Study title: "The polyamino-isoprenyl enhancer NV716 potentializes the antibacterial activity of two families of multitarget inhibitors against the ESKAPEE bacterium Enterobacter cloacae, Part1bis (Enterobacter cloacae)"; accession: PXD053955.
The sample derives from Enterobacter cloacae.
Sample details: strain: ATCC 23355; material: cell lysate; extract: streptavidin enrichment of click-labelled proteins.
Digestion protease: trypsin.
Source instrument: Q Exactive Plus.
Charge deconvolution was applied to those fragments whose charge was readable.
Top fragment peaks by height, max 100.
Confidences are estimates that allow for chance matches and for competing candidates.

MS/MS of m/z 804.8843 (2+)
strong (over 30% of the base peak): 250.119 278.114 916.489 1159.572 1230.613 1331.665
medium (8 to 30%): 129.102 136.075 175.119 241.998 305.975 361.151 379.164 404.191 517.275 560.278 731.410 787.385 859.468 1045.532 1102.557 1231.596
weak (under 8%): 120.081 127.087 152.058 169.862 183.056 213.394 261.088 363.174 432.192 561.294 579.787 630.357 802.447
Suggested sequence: NYTAGGEGGATLINDR
Estimated confidence: firm, 99%
Modifications: none; Chemical formula: C66H105N21O26; Mass error: +0.1 ppm; Share of listed intensity explained: 82%; Bond coverage: 13 of 15; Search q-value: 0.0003; Residues whose order the peaks leave open: N1-Y2, N14-D15
Ion assignments:
imm. Y: 136.075
y_1+: 175.119
a_2+: 250.119
b_2-NH3+: 261.088
b_2+: 278.114
b_3-H2O+: 361.151
b_3+: 379.164
y_3+: 404.191
b_4-H2O+: 432.192
y_4+: 517.275
y_5+: 630.357
y_6+: 731.410
y_7+: 802.447
y_8+: 859.468
y_9+: 916.489
y_10+: 1045.532
y_11+: 1102.557
y_12+: 1159.572
y_13+: 1230.613
y_14+: 1331.665